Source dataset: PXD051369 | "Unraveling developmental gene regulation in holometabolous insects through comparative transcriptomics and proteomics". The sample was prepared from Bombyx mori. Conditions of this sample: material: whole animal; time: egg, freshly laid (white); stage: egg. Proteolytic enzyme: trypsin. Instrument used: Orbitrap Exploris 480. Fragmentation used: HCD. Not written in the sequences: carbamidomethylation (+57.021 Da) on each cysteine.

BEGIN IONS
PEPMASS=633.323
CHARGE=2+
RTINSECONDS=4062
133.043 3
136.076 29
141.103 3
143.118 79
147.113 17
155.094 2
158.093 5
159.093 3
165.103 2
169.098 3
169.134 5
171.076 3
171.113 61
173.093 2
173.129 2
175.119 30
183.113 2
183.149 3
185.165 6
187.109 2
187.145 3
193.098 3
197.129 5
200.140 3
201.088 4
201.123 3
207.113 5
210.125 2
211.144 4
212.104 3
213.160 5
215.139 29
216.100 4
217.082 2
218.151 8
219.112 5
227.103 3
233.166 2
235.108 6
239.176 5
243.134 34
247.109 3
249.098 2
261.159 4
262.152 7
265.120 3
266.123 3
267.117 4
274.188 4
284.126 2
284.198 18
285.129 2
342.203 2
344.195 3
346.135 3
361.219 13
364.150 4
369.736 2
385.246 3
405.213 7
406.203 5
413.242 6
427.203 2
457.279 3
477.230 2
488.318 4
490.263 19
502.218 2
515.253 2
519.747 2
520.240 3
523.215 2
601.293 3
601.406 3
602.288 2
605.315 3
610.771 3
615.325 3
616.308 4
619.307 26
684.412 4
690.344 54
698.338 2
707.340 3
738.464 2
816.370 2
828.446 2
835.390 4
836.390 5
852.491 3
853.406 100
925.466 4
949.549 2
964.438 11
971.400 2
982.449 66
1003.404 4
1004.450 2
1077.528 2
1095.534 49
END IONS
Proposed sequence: AVLEYAEESVR
Confidence: near certain, 99%
PTMs: none; Formula: C55H88N14O20; Bond coverage: 9 of 10; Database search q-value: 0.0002; Observed mass: 1264.631 Da
Labelled peaks:
m/z 175.12: y(1) +R
m/z 274.19: y(2) +V
m/z 361.22: y(3) +S
m/z 490.26: y(4) +E
m/z 619.31: y(5) +E
m/z 690.34: y(6) +A
m/z 853.41: y(7) +Y
m/z 427.20: y(7)²⁺
m/z 982.45: y(8) +E
m/z 1095.53: y(9) +L
m/z 171.11: b(2) +AV
m/z 284.20: b(3) +L
m/z 413.24: b(4) +E
m/z 158.09: y(1)-NH3
m/z 344.20: y(3)-NH3
m/z 601.29: y(5)-H2O
m/z 835.39: y(7)-H2O
m/z 964.44: y(8)-H2O
m/z 1077.53: y(9)-H2O
m/z 143.12: a(2)
m/z 385.25: a(4)
m/z 169.10: internal SV-H2O
m/z 173.09: internal AE-CO
m/z 185.17: internal VL-CO
m/z 187.11: internal SV
m/z 201.09: internal AE
m/z 207.11: internal YA-CO
m/z 213.16: internal VL
m/z 215.14: internal LE-CO
m/z 217.08: internal ES
m/z 235.11: internal YA
m/z 243.13: internal LE
m/z 342.20: internal VLE
m/z 364.15: internal EYA
m/z 136.08: imm(Y)